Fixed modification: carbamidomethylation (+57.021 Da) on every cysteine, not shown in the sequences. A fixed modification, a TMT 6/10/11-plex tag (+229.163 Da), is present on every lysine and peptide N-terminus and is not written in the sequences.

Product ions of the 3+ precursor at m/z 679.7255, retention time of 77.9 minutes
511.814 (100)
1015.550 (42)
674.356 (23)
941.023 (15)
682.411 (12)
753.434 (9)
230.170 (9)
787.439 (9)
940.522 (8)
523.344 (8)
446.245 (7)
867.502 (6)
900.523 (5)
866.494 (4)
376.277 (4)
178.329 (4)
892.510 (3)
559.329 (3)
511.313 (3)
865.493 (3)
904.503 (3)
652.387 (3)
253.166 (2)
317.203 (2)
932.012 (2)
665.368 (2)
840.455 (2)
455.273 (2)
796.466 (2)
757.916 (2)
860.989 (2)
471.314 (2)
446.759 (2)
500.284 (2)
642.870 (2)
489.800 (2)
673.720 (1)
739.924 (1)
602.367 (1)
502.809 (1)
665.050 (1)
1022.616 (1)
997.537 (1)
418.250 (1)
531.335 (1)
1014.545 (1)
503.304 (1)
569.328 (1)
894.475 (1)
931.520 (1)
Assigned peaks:
| m/z | ion |
|---|---|
| 230.170 | intact tag |
| 317.203 | b1+ |
| 376.277 | y1+ |
| 418.250 | a2+ |
| 446.245 | b2+ |
| 446.759 | y5-NH3++ |
| 455.273 | y5++ |
| 500.284 | IRTE internal |
| 502.809 | y6-H2O++ |
| 503.304 | y6-NH3++ |
| 511.814 | y6++ |
| 523.344 | y2+ |
| 531.335 | a3+ |
| 559.329 | b3+ |
| 569.328 | y7++ |
| 642.870 | b9++ |
| 652.387 | y3+ |
| 673.720 | prec-H2O+++ |
| 674.356 | b4+ |
| 682.411 | y9++ |
| 739.924 | y10++ |
| 753.434 | y4+ |
| 757.916 | b11++ |
| 787.439 | b5+ |
| 796.466 | y11++ |
| 860.989 | y12++ |
| 892.510 | y5-NH3+ |
| 900.523 | b6+ |
| 997.537 | b7-H2O+ |
| 1015.550 | b7+ |
| 1022.616 | y6+ |
Call: SEIDLLDIRTEFK
Match confidence: 99%
Could also be: -
Modifications: only the fixed ones | Explained intensity: 80% | Order not fixed by the main ion series: none

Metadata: The origin of the sample is Homo sapiens. Conditions of this sample: material: cultured cells. Protein cleavage by trypsin. Acquired on Orbitrap Fusion Lumos with HCD.